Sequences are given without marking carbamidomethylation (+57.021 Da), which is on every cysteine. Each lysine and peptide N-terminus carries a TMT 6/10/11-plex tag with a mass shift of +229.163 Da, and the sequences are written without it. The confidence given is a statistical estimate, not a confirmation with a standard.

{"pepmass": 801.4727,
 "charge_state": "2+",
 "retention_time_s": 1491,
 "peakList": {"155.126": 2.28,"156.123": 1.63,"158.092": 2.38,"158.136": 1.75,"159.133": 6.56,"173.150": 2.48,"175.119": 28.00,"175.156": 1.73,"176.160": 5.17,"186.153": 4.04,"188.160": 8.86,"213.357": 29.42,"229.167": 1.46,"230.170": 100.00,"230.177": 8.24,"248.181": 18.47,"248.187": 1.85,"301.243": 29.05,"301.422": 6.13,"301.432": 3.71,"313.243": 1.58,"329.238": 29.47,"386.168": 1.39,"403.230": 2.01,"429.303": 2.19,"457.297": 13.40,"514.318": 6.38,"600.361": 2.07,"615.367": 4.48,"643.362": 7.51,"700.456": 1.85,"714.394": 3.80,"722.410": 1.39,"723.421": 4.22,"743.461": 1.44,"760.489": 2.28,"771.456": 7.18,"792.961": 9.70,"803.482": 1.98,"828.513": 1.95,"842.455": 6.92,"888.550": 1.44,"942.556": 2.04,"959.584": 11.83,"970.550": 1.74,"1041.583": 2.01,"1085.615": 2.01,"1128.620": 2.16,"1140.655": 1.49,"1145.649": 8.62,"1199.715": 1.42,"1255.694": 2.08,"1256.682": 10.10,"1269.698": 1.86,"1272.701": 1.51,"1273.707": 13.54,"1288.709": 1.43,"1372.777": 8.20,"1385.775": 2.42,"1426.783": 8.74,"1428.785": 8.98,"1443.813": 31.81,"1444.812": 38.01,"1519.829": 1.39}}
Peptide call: VQGEAQKVER
Probability correct: 99%
Modified residues: only the fixed ones
Chemical formula: C63[13C]8H122N18[15N]2O21
Theoretical neutral mass: 1600.9302 Da
Explained intensity: 56%
Backbone bonds with an ion: 8 of 9
Neutral mass: 1600.931 Da
Order not fixed by the main ion series: V8-E9
Annotated peaks: cleaved tag (230.17), b1 (329.24), a1 (301.24), y1 (175.12), y9 (1273.71), b2 (457.30), y6 (959.58), y9-17 (1256.68), prec-17^2 (792.96), y8 (1145.65), b4 (643.36), b6 (842.46), b3 (514.32), a4 (615.37), b5 (714.39), y1-17 (158.09), y4 (760.49), a2 (429.30), y8-17 (1128.62), y9-18 (1255.69), b7^2 (600.36), y6-17 (942.56), y3 (403.23), y5 (888.55), y4-17 (743.46), b7 (1199.72), internal QGEA (386.17)

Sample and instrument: Sample species: Mus musculus. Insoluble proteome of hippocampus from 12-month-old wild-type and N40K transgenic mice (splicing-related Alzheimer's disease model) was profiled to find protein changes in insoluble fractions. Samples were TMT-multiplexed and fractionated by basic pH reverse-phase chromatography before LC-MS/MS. Proteolytic enzyme: trypsin. Spectra were acquired by HCD fragmentation; the instrument was Q Exactive HF.